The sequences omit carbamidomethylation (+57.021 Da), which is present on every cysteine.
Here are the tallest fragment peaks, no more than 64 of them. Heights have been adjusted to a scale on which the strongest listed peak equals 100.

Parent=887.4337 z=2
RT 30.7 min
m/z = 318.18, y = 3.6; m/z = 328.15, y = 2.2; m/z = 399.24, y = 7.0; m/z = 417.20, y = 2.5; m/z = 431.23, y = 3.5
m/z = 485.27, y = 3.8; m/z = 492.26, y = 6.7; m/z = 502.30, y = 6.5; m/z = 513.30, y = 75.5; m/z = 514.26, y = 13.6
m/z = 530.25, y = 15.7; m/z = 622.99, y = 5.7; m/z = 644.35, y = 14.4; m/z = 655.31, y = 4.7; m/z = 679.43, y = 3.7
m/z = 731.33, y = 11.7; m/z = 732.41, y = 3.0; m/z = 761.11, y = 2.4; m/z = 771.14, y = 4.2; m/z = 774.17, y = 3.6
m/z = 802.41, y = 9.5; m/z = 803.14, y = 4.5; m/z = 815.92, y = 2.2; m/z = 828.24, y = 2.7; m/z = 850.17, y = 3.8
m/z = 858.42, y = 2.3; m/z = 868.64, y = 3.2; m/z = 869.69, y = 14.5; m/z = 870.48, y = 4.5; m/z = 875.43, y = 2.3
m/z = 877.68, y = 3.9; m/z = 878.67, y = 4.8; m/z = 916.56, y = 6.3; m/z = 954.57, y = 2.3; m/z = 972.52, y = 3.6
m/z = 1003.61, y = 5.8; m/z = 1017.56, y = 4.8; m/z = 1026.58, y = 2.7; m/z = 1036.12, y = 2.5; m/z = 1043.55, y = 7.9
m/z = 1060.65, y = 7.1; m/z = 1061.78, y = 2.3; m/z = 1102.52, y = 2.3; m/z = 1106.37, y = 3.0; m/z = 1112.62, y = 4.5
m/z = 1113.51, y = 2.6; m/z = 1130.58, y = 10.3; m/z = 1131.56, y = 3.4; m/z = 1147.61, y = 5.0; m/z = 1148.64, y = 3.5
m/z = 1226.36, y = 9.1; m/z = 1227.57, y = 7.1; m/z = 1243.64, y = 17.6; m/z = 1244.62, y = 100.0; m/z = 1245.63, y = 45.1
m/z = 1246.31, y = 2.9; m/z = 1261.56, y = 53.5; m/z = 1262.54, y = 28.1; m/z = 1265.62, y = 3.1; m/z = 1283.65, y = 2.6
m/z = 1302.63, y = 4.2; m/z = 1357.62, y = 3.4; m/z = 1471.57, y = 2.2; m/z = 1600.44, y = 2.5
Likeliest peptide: VAMDLPSGSNASMPLQR (99%)
Modifications: none
Theoretical neutral mass: 1772.8549 Da
Explained intensity: 76%
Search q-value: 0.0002
Taxon: Rattus norvegicus
Annotation:
m/z = 318.18, y = 3.6, id = ?; m/z = 328.15, y = 2.2, id = ?; m/z = 399.24, y = 7.0, id = ?; m/z = 417.20, y = 2.5, id = b4; m/z = 431.23, y = 3.5, id = ?
m/z = 485.27, y = 3.8, id = ?; m/z = 492.26, y = 6.7, id = ?; m/z = 502.30, y = 6.5, id = ?; m/z = 513.30, y = 75.5, id = y4; m/z = 514.26, y = 13.6, id = y4 iso1
m/z = 530.25, y = 15.7, id = b5; m/z = 622.99, y = 5.7, id = y12²⁺; m/z = 644.35, y = 14.4, id = y5; m/z = 655.31, y = 4.7, id = ?; m/z = 679.43, y = 3.7, id = y13²⁺
m/z = 731.33, y = 11.7, id = y6; m/z = 732.41, y = 3.0, id = y6 iso1; m/z = 761.11, y = 2.4, id = ?; m/z = 771.14, y = 4.2, id = ?; m/z = 774.17, y = 3.6, id = ?
m/z = 802.41, y = 9.5, id = y7; m/z = 803.14, y = 4.5, id = ?; m/z = 815.92, y = 2.2, id = ?; m/z = 828.24, y = 2.7, id = ?; m/z = 850.17, y = 3.8, id = ?
m/z = 858.42, y = 2.3, id = b9; m/z = 868.64, y = 3.2, id = ?; m/z = 869.69, y = 14.5, id = ?; m/z = 870.48, y = 4.5, id = ?; m/z = 875.43, y = 2.3, id = ?
m/z = 877.68, y = 3.9, id = ?; m/z = 878.67, y = 4.8, id = ?; m/z = 916.56, y = 6.3, id = y8; m/z = 954.57, y = 2.3, id = b10-H2O; m/z = 972.52, y = 3.6, id = b10
m/z = 1003.61, y = 5.8, id = y9; m/z = 1017.56, y = 4.8, id = ?; m/z = 1026.58, y = 2.7, id = b11-NH3; m/z = 1036.12, y = 2.5, id = ?; m/z = 1043.55, y = 7.9, id = ?
m/z = 1060.65, y = 7.1, id = y10; m/z = 1061.78, y = 2.3, id = y10 iso1; m/z = 1102.52, y = 2.3, id = a12; m/z = 1106.37, y = 3.0, id = ?; m/z = 1112.62, y = 4.5, id = b12-H2O
m/z = 1113.51, y = 2.6, id = ?; m/z = 1130.58, y = 10.3, id = b12 or y11-NH3; m/z = 1131.56, y = 3.4, id = ?; m/z = 1147.61, y = 5.0, id = y11; m/z = 1148.64, y = 3.5, id = y11 iso1
m/z = 1226.36, y = 9.1, id = ?; m/z = 1227.57, y = 7.1, id = ?; m/z = 1243.64, y = 17.6, id = b13-H2O; m/z = 1244.62, y = 100.0, id = y12; m/z = 1245.63, y = 45.1, id = y12 iso1
m/z = 1246.31, y = 2.9, id = ?; m/z = 1261.56, y = 53.5, id = b13; m/z = 1262.54, y = 28.1, id = b13 iso1; m/z = 1265.62, y = 3.1, id = ?; m/z = 1283.65, y = 2.6, id = ?
m/z = 1302.63, y = 4.2, id = ?; m/z = 1357.62, y = 3.4, id = y13; m/z = 1471.57, y = 2.2, id = b15; m/z = 1600.44, y = 2.5, id = ?

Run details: Material from Rattus norvegicus was analysed. The sample: strain: Brown Norway; material: retina. Proteins were cut into peptides with trypsin. The instrument in this experiment was LTQ Orbitrap Velos. Fragment tolerance: 0.5 m/z.